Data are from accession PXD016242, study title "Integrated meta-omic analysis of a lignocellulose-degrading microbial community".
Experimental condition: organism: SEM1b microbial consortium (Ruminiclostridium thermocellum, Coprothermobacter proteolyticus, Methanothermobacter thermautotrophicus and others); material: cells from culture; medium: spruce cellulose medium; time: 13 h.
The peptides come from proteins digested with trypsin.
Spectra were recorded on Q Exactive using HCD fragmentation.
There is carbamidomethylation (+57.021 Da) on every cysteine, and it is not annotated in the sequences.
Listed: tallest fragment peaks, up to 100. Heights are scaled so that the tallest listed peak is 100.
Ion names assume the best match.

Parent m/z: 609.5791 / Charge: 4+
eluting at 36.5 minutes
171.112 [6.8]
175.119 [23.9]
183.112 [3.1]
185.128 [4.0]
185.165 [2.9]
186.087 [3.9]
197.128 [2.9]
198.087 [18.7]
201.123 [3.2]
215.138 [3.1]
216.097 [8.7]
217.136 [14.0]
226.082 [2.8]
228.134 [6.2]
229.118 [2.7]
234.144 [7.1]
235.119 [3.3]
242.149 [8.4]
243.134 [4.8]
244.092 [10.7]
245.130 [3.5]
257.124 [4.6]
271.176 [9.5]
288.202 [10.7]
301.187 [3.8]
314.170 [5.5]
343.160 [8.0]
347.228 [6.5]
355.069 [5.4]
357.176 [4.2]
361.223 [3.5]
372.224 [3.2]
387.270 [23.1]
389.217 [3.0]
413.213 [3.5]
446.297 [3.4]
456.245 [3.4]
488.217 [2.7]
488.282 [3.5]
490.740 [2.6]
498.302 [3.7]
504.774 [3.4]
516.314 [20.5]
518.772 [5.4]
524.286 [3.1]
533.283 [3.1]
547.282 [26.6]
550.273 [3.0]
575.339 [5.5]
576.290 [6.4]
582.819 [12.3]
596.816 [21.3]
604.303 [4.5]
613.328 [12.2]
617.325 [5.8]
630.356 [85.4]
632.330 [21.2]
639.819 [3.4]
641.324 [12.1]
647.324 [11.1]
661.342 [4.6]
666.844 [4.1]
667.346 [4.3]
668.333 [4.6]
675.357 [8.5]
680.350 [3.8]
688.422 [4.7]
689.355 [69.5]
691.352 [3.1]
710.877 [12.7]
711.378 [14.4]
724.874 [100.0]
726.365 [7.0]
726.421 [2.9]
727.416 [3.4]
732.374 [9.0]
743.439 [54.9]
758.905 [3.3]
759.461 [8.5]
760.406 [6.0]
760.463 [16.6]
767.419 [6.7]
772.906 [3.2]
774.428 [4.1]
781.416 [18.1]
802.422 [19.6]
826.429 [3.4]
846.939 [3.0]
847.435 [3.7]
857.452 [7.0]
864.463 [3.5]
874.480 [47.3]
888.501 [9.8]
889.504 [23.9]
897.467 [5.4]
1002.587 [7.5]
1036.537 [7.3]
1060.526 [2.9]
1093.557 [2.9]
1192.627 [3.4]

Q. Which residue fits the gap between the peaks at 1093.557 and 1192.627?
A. For a gap of 99.070, the match is valine (V), with residue mass 99.068.

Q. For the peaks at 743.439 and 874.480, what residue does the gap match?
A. A gap of 131.041 fits methionine (M), residue mass 131.040.

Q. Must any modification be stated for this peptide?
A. No, nothing to report.

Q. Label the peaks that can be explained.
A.
175.119 → y1
288.202 → y2
387.270 → y3
516.314 → y4
630.356 → y5
743.439 → y6
372.224 → y6++
874.480 → y7
171.112 → b2
242.149 → b3
389.217 → b4
802.422 → b7
1036.537 → b9
518.772 → b9++
1093.557 → b10
547.282 → b10++
1192.627 → b11
596.816 → b11++
632.330 → b12++
689.355 → b13++
724.874 → b14++
781.416 → b15++
846.939 → b16++
271.176 → y2-NH3
498.302 → y4-H2O
613.328 → y5-NH3
857.452 → y7-NH3
760.406 → y14-NH3++
680.350 → b13-H2O++
772.906 → b15-NH3++
361.223 → a4
774.428 → a7
185.128 → internal AL
186.087 → internal AN
201.123 → internal EV-CO
217.136 → internal LM-CO
226.082 → internal NE-H2O
228.134 → internal IN
229.118 → internal EV
235.119 → internal PH
244.092 → internal NE
245.130 → internal LM
257.124 → internal ANA
343.160 → internal NEV
357.176 → internal INE
456.245 → internal INEV
488.217 → internal MINE
576.290 → internal PHGVAN
847.435 → b16++ iso1

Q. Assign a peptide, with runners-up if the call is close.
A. LGAFYHLPHGVANALMINEVIR
Posterior probability: 0.99
Also possible: none in contention
Probable co-eluting peptide: GSALEALEVLSK [z=2] - b3 216.097, y2 234.144, y3 347.228, y4 446.297, y5 575.339, y6 688.422, y7 759.461, y8 888.501